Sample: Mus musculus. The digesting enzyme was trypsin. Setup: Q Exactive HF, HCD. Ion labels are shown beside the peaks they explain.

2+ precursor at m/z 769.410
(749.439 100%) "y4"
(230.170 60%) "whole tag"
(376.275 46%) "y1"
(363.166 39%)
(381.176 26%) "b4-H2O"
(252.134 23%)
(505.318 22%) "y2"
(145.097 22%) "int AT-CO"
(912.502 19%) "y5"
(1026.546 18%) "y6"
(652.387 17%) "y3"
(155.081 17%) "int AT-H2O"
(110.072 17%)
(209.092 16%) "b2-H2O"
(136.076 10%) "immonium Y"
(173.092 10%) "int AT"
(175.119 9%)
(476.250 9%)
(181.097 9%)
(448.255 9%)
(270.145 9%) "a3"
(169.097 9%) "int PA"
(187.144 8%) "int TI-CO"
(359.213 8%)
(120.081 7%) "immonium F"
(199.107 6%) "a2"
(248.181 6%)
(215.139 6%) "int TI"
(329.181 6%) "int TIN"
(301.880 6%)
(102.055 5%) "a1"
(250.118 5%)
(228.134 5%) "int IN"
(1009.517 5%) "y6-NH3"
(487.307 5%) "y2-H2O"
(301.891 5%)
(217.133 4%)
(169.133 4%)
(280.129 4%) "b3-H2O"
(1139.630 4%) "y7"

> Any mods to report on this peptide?
Yes, modified as follows: a TMT 6/10/11-plex tag on K11.

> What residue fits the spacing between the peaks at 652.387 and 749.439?
The residue mass of proline (P) is 97.053, which matches the gap of 97.052.

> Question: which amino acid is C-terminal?
That is lysine (K).

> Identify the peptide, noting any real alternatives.
EPATINYPFEK(+229.16)
Match confidence: 0.99
Not ruled out: nothing close

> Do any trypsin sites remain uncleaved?
Missed sites: 0.

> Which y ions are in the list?
y1, y2, y3, y4, y5, y6 and y7.